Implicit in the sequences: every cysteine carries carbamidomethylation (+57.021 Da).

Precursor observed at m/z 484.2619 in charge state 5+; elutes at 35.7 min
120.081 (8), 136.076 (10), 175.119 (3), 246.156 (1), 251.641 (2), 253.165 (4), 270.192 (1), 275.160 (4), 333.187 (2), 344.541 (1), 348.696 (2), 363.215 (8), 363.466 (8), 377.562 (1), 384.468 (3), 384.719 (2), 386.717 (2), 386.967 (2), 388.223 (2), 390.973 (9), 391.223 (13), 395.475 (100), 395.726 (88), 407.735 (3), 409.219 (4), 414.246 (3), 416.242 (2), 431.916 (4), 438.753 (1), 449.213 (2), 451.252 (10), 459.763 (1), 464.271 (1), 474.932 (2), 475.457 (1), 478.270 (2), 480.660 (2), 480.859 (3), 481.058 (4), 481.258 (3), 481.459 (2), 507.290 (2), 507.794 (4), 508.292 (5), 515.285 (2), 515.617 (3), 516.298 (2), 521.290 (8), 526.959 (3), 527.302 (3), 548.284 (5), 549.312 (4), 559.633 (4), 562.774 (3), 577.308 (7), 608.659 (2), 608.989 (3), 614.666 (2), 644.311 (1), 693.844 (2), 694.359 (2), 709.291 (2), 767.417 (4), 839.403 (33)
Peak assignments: 175.12 -> y1+ +R, 333.19 -> y3+ +TG, 416.24 -> y7++, 459.76 -> y8++ +S, 516.30 -> y9++ +L, 344.54 -> y9+++, 377.56 -> y10+++ +V, 431.92 -> y11+++ +Y, 526.96 -> y13+++ +ER, 270.19 -> b2+ +IR, 414.25 -> b4+ +SG, 577.31 -> b5+ +Y, 839.40 -> b7+ +FD, 562.77 -> b9++ +ER, 644.31 -> b10++ +Y, 693.84 -> b11++ +V, 407.74 -> y7-NH3++, 451.25 -> y8-NH3++, 507.79 -> y9-NH3++, 253.17 -> b2-NH3+, 549.31 -> a5+, 480.66 -> p-H2O^5, 480.86 -> p-NH3^5, 449.21 -> internal ERY, 548.28 -> internal ERYV, 120.08 -> imm F, 136.08 -> imm Y, 481.06 -> p-NH3^5 M+1, 481.26 -> p-NH3^5 M+2, 481.46 -> p-NH3^5 M+3, 508.29 -> y9-NH3++ M+1
Proposed peptides:
* IRSGYFDERYVLSSRVRTGR (99%)
Formula: C105H169N35O31; Theoretical neutral mass: 2416.2724 Da; Backbone bonds with an ion: 11 of 19; Observed mass: 2416.273 Da; Residues the ladder does not order: I1-R2, S3-G4, F6-D7, E8-R9, S14-R17, T18-G19

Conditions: The analysed material came from Homo sapiens. The proteins had been digested by trypsin. Method used for fragmentation: HCD.